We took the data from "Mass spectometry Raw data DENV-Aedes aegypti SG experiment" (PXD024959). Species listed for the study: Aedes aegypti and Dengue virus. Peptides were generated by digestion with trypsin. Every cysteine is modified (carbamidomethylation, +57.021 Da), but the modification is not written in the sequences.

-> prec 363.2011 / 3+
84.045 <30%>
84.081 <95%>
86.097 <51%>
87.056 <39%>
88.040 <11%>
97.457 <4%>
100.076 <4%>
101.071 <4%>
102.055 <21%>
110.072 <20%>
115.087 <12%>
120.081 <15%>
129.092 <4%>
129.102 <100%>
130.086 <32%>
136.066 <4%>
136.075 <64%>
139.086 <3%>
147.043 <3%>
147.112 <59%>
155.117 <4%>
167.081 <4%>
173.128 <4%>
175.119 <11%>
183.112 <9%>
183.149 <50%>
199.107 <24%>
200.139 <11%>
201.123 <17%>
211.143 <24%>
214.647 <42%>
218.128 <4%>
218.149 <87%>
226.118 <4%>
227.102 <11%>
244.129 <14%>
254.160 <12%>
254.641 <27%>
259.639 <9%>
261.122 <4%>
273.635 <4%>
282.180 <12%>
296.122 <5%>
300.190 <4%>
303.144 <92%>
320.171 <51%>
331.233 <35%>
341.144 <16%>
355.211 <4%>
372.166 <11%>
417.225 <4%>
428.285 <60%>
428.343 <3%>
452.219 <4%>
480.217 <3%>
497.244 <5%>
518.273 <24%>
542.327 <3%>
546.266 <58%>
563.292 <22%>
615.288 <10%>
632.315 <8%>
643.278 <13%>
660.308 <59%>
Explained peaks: 147.112 y1 +K; 218.149 y2 +A; 331.233 y3 +I; 428.285 y4 +P; 214.647 y4^2; 542.327 y5 +N; 320.171 b2 +YR; 417.225 b3 +P; 546.266 b4 +E; 273.635 b4^2; 660.308 b5 +N; 129.102 y1-18; 130.086 y1-17; 200.139 y2-18; 201.123 y2-17; 303.144 b2-17; 643.278 b5-17; 518.273 a4; 632.315 a5; 183.149 internal PI-28; 199.107 internal PE-28; 211.143 internal PI; 227.102 internal PE; 254.160 internal RP; 282.180 internal PIA; 341.144 internal PEN; 497.244 internal RPEN; 84.045 E-18 immonium; 84.081 K-17 immonium; 86.097 L/I immonium; 87.056 N immonium; 102.055 E immonium; 136.075 Y immonium
Candidates:
  YRPENPIAK [99%]
PTMs: none | Monoisotopic mass: 1086.5822 Da | Precursor error: -0.7 ppm | Backbone bonds with an ion: 7 of 8 | Measured neutral mass: 1086.581 Da